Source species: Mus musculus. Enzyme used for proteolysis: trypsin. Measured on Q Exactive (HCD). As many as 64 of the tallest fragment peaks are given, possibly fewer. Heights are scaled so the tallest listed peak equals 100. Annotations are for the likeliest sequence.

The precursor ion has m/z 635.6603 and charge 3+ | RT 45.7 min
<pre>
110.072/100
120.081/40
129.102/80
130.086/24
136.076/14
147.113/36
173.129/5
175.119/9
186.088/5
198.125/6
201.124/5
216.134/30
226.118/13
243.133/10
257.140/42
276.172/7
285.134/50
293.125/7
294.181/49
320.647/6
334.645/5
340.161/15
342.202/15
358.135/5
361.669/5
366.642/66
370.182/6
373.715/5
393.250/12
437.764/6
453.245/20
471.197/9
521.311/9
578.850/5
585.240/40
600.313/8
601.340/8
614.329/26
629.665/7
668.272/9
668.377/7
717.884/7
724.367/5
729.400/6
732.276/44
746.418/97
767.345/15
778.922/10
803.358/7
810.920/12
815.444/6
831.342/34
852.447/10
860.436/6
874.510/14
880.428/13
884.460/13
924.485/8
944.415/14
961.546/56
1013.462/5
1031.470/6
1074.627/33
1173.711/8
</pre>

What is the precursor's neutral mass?
First m/z − 1.00728, then × 3: 1903.959 Da.

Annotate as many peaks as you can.
147.113 y1 | 294.181 y2 | 521.311 y4 | 746.418 y6 | 373.715 y6++ | 874.510 y7 | 437.764 y7++ | 961.546 y8 | 1074.627 y9 | 1173.711 y10 | 717.884 y12++ | 810.920 y14++ | 884.460 y15++ | 285.134 b2 | 471.197 b4 | 585.240 b5 | 293.125 b5++ | 732.276 b6 | 366.642 b6++ | 831.342 b7 | 944.415 b8 | 1031.470 b9 | 129.102 y1-H2O | 130.086 y1-NH3 | 276.172 y2-H2O | 729.400 y6-NH3 | 578.850 y10-NH3++ | 778.922 y14-CH4SO++ | 358.135 b6-NH3++ | 767.345 b7-CH4SO | 880.428 b8-CH4SO | 1013.462 b9-H2O | 257.140 a2 | 614.329 prec-CH4SO+++ | 629.665 prec-H2O+++ | 173.129 internal IS-CO | 198.125 internal PQ-CO | 201.124 internal IS | 216.134 internal SK | 226.118 internal PQ | 340.161 internal PQN | 453.245 internal PQNL | 600.313 internal PQNLF | 110.072 immonium H | 120.081 immonium F

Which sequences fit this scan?
HFGENM(+15.99)VISKPQNLFK 99%

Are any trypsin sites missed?
It has none.

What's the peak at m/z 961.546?
The ion observed at m/z 961.546 is y8. It represents the last 8 residues (SKPQNLFK), charge 1+.